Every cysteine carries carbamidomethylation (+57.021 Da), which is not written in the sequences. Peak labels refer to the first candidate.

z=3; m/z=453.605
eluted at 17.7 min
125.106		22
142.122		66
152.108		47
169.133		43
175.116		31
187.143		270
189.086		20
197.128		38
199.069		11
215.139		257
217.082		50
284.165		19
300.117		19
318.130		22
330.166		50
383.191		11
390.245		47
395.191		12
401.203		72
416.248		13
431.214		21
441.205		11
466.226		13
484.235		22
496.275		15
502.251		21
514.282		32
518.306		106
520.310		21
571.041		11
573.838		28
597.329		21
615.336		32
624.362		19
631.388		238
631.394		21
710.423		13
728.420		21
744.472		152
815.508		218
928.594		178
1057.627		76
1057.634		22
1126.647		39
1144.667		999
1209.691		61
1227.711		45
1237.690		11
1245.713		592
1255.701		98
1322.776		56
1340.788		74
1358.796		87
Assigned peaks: y1 +R (175.116), y3 +SK (390.245), y4 +Q (518.306), y5 +I (631.388), y6 +I (744.472), y7 +A (815.508), y8 +L (928.594), y9 +E (1057.634), y10 +S (1144.667), y11 +T (1245.713), b2 +LT (215.139), b4 +SE (431.214), b6 +LA (615.336), b7 +I (728.420), y9-H2O++ (520.310), y10-H2O (1126.647), y11-H2O (1227.711), b2-H2O (197.128), b6-H2O (597.329), a2 (187.143), parent (1358.796), int(TS) (189.086), int(SE) (217.082), int(TSE-H2O) (300.117), int(TSE) (318.130), int(SEL) (330.166), int(SELA) (401.203)
Rank 1: LTSELAIIQSKR, 99%
Modifications: none | Elemental formula: C59H107N17O19 | Calculated monoisotopic mass: 1357.7929 Da | Intensity explained: 82% | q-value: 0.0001 | Neutral mass: 1357.793 Da

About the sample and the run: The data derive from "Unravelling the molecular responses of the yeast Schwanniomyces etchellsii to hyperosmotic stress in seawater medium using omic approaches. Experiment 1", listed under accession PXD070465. Sample conditions: organism: Schwanniomyces etchellsii; strain: CECT 11406; material: yeast cells. Proteolysis: trypsin. Instrument | TripleTOF 6600+.